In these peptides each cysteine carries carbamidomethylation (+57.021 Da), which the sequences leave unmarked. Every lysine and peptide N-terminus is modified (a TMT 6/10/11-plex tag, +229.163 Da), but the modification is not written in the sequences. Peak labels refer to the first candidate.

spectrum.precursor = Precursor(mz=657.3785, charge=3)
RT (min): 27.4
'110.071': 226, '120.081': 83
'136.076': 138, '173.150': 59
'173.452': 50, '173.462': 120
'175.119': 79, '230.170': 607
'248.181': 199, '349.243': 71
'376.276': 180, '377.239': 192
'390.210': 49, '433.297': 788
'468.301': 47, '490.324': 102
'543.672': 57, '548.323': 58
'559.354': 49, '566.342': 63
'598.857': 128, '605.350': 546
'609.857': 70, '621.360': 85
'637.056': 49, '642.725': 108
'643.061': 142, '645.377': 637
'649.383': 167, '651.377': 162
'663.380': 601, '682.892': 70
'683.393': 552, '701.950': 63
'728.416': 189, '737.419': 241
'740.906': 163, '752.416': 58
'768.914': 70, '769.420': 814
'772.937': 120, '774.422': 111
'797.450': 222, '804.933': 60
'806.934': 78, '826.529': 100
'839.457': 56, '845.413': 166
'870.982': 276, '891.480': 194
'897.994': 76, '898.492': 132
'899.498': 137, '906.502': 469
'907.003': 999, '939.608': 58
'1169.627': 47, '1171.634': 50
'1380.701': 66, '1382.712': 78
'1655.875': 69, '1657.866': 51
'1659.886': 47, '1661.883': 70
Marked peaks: 376.276 (y1), 433.297 (y2), 548.323 (y3), 645.377 (y4), 774.422 (y5), 566.342 (y6²⁺), 609.857 (y7²⁺), 683.393 (y8²⁺), 740.906 (y9²⁺), 797.450 (y10²⁺), 377.239 (b1), 490.324 (b2), 605.350 (b3), 752.416 (b4), 839.457 (b5), 598.857 (b6²⁺), 663.380 (b7²⁺), 769.420 (b9²⁺), 349.243 (a1), 651.377 (precursor-H2O³⁺), 120.081 (imm(F)), 230.170 (intact tag)
Proposed sequence: FLDFSKEPN(deam)GK
Match probability: 99%
Lower-ranked matches: -
Intensity explained: 53%
Protein's organism: Homo sapiens
Order taken from the database: none

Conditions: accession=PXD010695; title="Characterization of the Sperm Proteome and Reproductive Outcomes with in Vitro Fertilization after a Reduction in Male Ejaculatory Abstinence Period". The sample was prepared from Homo sapiens. The sample: material: sperm from semen; clinical group: normal. The proteins were cleaved with trypsin. The measurements used Orbitrap Fusion as the mass spectrometer and HCD for fragmentation.